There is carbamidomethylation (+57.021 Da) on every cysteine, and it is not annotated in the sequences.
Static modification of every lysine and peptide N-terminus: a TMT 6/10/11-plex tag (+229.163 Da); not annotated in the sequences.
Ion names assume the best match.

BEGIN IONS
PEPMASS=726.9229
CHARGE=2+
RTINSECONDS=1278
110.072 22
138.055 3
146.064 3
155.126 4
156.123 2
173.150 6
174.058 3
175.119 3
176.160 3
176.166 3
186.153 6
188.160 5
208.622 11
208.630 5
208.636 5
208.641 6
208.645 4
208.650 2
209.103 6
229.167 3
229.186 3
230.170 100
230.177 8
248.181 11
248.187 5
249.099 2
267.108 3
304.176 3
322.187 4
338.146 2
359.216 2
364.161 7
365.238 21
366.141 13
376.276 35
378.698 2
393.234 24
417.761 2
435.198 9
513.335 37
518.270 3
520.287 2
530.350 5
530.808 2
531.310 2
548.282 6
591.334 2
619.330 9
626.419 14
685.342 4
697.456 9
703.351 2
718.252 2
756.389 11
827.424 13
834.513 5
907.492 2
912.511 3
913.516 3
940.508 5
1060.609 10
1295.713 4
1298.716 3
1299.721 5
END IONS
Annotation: {"y1 +K": 376.28, "y2 +H": 513.34, "y3 +I": 626.42, "y4 +A": 697.46, "y5 +H": 834.51, "y5^2": 417.76, "y7 +PE": 1060.61, "y7^2": 530.81, "b1 +Y": 393.23, "b3 +PE": 619.33, "b4 +H": 756.39, "b4^2": 378.70, "b5 +A": 827.42, "b6 +I": 940.51, "a1": 365.24, "a3": 591.33, "a6": 912.51, "HA internal": 209.10, "EH-18 internal": 249.10, "EH internal": 267.11, "HAI internal": 322.19, "EHA internal": 338.15, "PEH internal": 364.16, "PEHA internal": 435.20, "PEHAI internal": 548.28, "PEHAIH internal": 685.34, "imm. H": 110.07, "cleaved tag": 230.17, "y7^2 isotope": 531.31}
Suggested sequence: YPEHAIHK (high)
PTMs: only the fixed ones | Monoisotopic mass: 1451.8291 Da | Error: +1.5 ppm | Share of listed intensity explained: 71% | Protein's organism: Homo sapiens | Precursor neutral mass: 1451.831 Da | Order taken from the database: P2-E3

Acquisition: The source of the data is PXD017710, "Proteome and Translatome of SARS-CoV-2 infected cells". The specimen is from Homo sapiens. Experimental condition: run type: fraction series; material: cells; fraction: 4. Digest: trypsin. Acquisition: HCD on Q Exactive HF.